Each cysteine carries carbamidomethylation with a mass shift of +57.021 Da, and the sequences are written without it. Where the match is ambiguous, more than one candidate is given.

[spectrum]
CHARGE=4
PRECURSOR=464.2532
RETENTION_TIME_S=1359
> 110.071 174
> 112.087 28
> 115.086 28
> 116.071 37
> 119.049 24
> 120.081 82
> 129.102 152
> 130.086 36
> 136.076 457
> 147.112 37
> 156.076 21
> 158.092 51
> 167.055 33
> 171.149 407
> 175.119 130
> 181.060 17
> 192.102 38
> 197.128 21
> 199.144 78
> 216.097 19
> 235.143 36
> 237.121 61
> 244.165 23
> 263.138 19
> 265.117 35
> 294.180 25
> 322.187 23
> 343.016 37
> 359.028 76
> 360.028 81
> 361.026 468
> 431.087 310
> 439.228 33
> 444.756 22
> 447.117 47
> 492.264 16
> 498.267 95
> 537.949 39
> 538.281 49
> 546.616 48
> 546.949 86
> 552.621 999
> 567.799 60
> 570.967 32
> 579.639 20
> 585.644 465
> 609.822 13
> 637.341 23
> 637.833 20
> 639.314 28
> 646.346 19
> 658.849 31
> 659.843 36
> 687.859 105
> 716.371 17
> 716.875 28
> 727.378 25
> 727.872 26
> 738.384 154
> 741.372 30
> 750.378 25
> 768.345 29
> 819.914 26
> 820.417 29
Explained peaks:
immonium R-17 112.09
immonium Y 136.08
y1-17 158.09
a2 171.15
y1 175.12
b2 199.14
int VY-28 235.14
int YT-28 237.12
int VY 263.14
int YT 265.12
y3 439.23
y12^3 498.27
y13^3 552.62
y9^2 567.80
y14^3 585.64
y10-17^2 637.34
y5 639.31
y11-17^2 687.86
y12-17^2 738.38
y6 768.35
y13-17^2 819.91
y13-17^2 iso1 820.42
First choice: VVYTTRPLREAETYR - 99%
Modified residues: none
Molecular formula: C82H132N24O25
Mass error: +2.2 ppm
Share of listed intensity explained: 58%
Bonds covered: 8 of 14
Taxon: Homo sapiens
Order not fixed by the main ion series: T4-R6, P7-R9, A11-E12, T13-Y14

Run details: The sample was sourced from Homo sapiens. Tandem mass spectra were obtained by HCD.